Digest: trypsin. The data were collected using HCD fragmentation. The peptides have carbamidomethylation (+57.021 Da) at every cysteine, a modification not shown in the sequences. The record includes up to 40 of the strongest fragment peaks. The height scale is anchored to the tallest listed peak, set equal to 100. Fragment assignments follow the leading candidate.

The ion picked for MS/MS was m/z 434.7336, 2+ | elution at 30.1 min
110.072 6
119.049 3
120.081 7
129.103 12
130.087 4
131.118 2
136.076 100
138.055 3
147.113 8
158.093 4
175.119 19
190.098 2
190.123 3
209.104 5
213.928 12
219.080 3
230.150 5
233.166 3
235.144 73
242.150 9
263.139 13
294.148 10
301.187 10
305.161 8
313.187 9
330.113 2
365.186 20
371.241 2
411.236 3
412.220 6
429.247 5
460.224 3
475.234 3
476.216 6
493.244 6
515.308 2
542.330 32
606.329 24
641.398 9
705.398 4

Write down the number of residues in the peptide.
It contains 7 residues.

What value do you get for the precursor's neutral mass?
867.453 Da, where the mass equals 2 times (m/z − 1.00728).

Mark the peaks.
y1 (147.113), y2 (294.148), y3 (365.186), y4 (493.244), y5 (606.329), y6 (705.398), b2 (263.139), y1-H2O (129.103), y1-NH3 (130.087), y2-CH4SO (230.150), y3-CH4SO (301.187), y4-CH4SO (429.247), y4-H2O (475.234), y4-NH3 (476.216), y5-CH4SO (542.330), y6-CH4SO (641.398), a2 (235.144), int(AM[Oxidation]) (219.080), int(LQ) (242.150), int(LQA) (313.187), int(LQAM[Oxidation]) (460.224), Y immonium (136.076)

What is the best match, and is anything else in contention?
YVLQAM[Oxidation]K
Match probability: 99%